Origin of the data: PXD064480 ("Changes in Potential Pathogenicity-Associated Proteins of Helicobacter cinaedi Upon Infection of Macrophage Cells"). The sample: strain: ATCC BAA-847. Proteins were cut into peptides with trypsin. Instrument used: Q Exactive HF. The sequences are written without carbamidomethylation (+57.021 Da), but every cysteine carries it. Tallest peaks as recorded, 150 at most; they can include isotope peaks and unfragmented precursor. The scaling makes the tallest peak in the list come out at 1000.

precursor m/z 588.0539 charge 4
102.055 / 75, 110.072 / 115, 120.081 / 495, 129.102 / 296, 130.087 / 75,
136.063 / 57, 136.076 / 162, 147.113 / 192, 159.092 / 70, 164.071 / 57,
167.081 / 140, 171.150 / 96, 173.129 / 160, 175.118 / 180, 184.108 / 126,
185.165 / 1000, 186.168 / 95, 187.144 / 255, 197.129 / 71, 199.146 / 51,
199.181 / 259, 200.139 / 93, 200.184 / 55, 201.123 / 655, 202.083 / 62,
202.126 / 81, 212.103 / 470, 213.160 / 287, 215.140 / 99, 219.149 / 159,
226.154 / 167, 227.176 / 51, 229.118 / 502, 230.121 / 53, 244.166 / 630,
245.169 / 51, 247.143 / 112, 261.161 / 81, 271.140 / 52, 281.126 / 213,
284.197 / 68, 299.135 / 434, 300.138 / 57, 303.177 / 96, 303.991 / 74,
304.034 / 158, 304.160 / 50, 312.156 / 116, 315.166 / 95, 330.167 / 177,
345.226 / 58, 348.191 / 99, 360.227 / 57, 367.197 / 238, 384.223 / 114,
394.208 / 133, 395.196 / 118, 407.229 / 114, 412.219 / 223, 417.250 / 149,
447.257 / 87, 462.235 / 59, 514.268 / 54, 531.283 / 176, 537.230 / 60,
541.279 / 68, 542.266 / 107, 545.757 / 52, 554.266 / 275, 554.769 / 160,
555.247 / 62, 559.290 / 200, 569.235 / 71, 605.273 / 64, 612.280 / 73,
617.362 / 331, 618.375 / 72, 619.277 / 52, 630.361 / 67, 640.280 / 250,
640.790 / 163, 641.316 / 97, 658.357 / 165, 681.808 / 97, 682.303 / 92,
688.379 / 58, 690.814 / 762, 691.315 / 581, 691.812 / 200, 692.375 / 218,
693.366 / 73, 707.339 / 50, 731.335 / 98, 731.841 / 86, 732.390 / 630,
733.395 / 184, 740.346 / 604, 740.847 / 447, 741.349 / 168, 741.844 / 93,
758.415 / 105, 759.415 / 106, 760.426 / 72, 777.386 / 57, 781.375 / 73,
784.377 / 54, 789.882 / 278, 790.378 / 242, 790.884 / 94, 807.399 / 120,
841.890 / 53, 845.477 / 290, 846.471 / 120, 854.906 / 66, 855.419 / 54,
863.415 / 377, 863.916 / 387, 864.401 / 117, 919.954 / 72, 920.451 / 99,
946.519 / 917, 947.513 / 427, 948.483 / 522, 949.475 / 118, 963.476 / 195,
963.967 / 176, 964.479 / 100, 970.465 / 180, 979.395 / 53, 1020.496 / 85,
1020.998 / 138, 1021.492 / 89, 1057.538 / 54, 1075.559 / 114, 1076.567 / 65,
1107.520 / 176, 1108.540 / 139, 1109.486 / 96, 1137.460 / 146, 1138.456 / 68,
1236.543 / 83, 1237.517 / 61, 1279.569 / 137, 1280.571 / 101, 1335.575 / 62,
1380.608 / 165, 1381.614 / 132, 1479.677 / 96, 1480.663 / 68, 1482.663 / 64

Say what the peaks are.
y1 147.11 | y2 244.17 | y3 407.23 | y5 692.38 | y6 807.40 | y7 970.47 | y8 1107.52 | y8^2+ 554.27 | y10 1279.57 | y11 1380.61 | y11^2+ 690.81 | y12 1479.68 | y12^2+ 740.35 | y13^2+ 789.88 | y14^2+ 863.42 | y15^2+ 919.95 | y16^2+ 963.48 | y17^2+ 1020.50 | b2 213.16 | y1-H2O 129.10 | y1-NH3 130.09 | y2-H2O 226.15 | y6-H2O^2+ 395.20 | y8-NH3^2+ 545.76 | y11-H2O^2+ 681.81 | y12-H2O^2+ 731.34 | y13-NH3^2+ 781.38 | y14-NH3^2+ 854.91 | a2 185.17 | int PNS-H2O 281.13 | int PNS 299.14 | int NSL 315.17 | int SLF 348.19 | int LFV 360.23 | int LPNS 412.22 | int SLFV 447.26 | int NSLF 462.24 | int PNSLF 559.29 | int PNSLFV 658.36 | imm(E) 102.06 | imm(H) 110.07 | imm(F) 120.08 | imm(Y) 136.08 | a2 iso1 186.17 | y2 iso1 245.17 | int PNS iso1 300.14 | y8^2+ iso1 554.77 | y11^2+ iso1 691.32 | y11^2+ iso2 691.81 | y12-H2O^2+ iso1 731.84 | y12^2+ iso1 740.85 | y12^2+ iso2 741.35 | y12^2+ iso3 741.84 | y13^2+ iso1 790.38 | y13^2+ iso2 790.88 | y14^2+ iso1 863.92 | y15^2+ iso1 920.45 | y17^2+ iso1 1021.00 | y17^2+ iso2 1021.49 | y10 iso1 1280.57 | y11 iso1 1381.61

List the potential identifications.
VLPNSLFVVTGDHYDREYPK [99%]
Probably co-isolated: IIGMAGVLDGAR/2 at m/z 586.83, with y1 175.12 | b2 227.18 | b3 284.20 | y3 303.18 | y6 630.36 | y8 758.42